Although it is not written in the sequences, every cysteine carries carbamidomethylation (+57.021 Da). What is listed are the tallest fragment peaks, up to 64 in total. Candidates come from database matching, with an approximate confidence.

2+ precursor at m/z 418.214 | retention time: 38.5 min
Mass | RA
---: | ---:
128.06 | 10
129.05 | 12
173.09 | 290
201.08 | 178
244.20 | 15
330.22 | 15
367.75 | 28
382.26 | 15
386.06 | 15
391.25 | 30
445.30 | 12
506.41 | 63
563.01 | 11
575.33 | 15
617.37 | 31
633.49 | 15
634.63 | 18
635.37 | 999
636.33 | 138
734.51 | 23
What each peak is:
- 244.20: y2 +PK
- 391.25: y3 +F
- 506.41: y4 +D
- 635.37: y5 +E
- 734.51: y6 +V
- 367.75: y6++
- 201.08: b2 +TV
- 330.22: b3 +E
- 617.37: y5-H2O
- 173.09: a2
- 636.33: y5 M+1
Candidates: {"TVEDFPK": "almost certain"}
PTMs: none; Chemical formula: C38H58N8O13; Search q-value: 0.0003; From protein: Adenine phosphoribosyltransferase (apt, Q601D6); Position in protein: 11-17; Precursor neutral mass: 834.413 Da; Residues whose order the peaks leave open: P6-K7

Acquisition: The study's record names Mesomycoplasma hyopneumoniae 232 and Mycoplasma feriruminatoris. The sample: strain: 232; material: cells; medium: Hayflick medium without glucose with 0.5% sodium pyruvate; time: 48 h growth. Peptides were generated by digestion with trypsin. Instrument: LTQ Orbitrap Velos, CID. Fragment m/z values are accurate only to about 0.5.